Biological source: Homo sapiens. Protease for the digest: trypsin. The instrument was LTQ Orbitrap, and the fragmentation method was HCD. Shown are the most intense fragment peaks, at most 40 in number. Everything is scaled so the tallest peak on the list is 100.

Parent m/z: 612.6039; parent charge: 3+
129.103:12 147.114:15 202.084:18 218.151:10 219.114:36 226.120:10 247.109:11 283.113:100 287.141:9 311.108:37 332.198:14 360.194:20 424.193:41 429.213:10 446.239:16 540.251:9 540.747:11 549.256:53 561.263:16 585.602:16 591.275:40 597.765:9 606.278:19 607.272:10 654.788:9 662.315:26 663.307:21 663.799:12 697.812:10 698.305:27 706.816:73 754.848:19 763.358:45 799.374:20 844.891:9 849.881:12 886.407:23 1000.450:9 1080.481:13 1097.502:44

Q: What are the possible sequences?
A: M[Oxidation]YLSNNPNSHTDNNAK (prob. 99%)

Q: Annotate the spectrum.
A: y1 (147.11) | y2 (218.15) | y3 (332.20) | y4 (446.24) | y5 (561.26) | y6 (662.32) | y7 (799.37) | y8 (886.41) | y9 (1000.45) | y10 (1097.50) | y10^2+ (549.26) | y11^2+ (606.28) | y13^2+ (706.82) | y14^2+ (763.36) | y15^2+ (844.89) | b2 (311.11) | b3 (424.19) | y1-H2O (129.10) | y4-NH3 (429.21) | y10-NH3 (1080.48) | y10-H2O^2+ (540.25) | y10-NH3^2+ (540.75) | y11-NH3^2+ (597.77) | y12-NH3^2+ (654.79) | y13-H2O^2+ (697.81) | y13-NH3^2+ (698.31) | y14-NH3^2+ (754.85) | b2-CH4SO (247.11) | b3-CH4SO (360.19) | a2 (283.11) | parent-CH4SO^3+ (591.28) | internal SN (202.08)

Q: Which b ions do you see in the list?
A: b2 and b3.

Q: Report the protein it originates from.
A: Transcription factor AP-2-alpha (TFAP2A, P05549), residues 412 to 427.